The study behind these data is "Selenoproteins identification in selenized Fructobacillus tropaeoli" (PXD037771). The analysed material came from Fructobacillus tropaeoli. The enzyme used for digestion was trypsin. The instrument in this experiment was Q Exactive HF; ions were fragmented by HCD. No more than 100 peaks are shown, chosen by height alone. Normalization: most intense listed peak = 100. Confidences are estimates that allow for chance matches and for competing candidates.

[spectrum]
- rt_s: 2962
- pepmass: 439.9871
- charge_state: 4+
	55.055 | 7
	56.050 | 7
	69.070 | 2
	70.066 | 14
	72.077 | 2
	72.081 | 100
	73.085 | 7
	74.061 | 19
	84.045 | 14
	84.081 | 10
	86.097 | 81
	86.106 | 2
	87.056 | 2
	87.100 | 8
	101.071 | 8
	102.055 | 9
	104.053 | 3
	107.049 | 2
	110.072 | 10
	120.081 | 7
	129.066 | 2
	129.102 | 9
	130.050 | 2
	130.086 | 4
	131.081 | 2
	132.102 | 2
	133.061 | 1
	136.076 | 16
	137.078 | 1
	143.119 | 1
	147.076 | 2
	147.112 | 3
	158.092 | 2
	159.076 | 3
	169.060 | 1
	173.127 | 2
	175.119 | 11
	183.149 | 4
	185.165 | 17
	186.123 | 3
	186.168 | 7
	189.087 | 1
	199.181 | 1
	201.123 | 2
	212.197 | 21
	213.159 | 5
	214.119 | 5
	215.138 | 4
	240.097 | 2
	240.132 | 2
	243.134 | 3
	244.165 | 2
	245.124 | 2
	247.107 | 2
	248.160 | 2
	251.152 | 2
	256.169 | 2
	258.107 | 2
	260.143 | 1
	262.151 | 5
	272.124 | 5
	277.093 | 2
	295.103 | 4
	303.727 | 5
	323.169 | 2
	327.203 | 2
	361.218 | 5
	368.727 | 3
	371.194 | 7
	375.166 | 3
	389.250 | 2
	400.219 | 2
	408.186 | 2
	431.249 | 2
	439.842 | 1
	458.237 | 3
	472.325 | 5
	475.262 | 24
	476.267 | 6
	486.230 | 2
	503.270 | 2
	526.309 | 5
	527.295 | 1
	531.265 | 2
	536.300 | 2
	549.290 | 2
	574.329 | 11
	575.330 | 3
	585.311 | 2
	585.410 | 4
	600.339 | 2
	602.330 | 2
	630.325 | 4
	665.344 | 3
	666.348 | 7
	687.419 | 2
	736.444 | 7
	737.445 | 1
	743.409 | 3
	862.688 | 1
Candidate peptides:
#1 IEQYTEGTVPLHTLR 90%
Modifications: none | Molecular formula: C78H125N21O25 | Precursor mass error: +2.1 ppm | Explained intensity: 55% | Cleavages seen: 6 of 14 | Source protein: Small ribosomal subunit protein uS3 (rpsC, A0A3F3H220) | Species: Fructobacillus tropaeoli
Marked peaks:
72.081  immonium V
86.097  immonium L/I
74.061  immonium T
136.076  immonium Y
70.066  immonium P
84.045  immonium E-H2O
175.119  y1
110.072  immonium H
102.055  immonium E
101.071  immonium Q
87.100  immonium L/I isotope
736.444  y6
73.085  immonium V isotope
371.194  b3
526.309  y4
215.138  a2
186.123  y3-H2O^2+
159.076  GT internal
243.134  b2
368.727  y6^2+
389.250  y3
173.127  TV-CO internal
240.097  EQ-H2O internal
158.092  y1-NH3
251.152  LH internal
258.107  EQ internal
201.123  TV internal
131.081  GT-CO internal
137.078  immonium Y isotope
737.445  y6 isotope